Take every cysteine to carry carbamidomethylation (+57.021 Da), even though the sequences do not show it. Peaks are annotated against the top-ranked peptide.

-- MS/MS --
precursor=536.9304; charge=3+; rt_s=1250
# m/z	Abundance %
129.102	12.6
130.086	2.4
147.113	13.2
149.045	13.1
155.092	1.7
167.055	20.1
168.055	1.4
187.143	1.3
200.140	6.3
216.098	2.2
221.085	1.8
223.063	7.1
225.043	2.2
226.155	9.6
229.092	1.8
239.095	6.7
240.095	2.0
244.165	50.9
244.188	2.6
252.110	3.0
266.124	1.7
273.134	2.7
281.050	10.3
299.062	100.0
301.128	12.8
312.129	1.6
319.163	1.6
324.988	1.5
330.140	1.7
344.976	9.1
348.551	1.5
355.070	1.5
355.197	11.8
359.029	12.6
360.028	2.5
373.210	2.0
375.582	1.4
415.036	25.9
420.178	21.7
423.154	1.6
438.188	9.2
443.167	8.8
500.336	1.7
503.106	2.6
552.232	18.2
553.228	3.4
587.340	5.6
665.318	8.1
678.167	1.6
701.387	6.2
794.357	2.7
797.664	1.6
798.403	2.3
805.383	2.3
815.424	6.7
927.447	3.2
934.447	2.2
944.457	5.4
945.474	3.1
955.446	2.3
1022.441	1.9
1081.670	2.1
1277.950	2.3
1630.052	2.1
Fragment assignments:
ion	m/z
y1	147.113
y2	244.165
y3	373.210
y5	587.340
y6	701.387
y7	815.424
y8	944.457
b2	301.128
b3	438.188
b4	552.232
b5	665.318
b6	794.357
b8	1022.441
y1-H2O	129.102
y1-NH3	130.086
y2-H2O	226.155
y3-H2O	355.197
y7-NH3	798.403
y8-NH3	927.447
b3-H2O	420.178
a2	273.134
internal NNT-H2O	312.129
internal NNT	330.140
Top hit: HYHNIENNTLEPK (99%)
Modifications: none
Molecular formula: C70H105N21O23
Precursor error: +0.1 ppm
Explained intensity: 43%
Backbone bonds with an ion: 10 of 12
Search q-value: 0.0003
Precursor neutral mass: 1607.769 Da
Order taken from the database: H1-Y2, T9-L10

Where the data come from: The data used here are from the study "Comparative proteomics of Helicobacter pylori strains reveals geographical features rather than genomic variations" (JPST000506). Bacterial cell lysates digested with trypsin, with phosphopeptide analysis; LC-MS/MS on Q Exactive and TripleTOF 5600 instruments. Recorded for this sample: organism: Helicobacter pylori. The digesting enzyme was trypsin.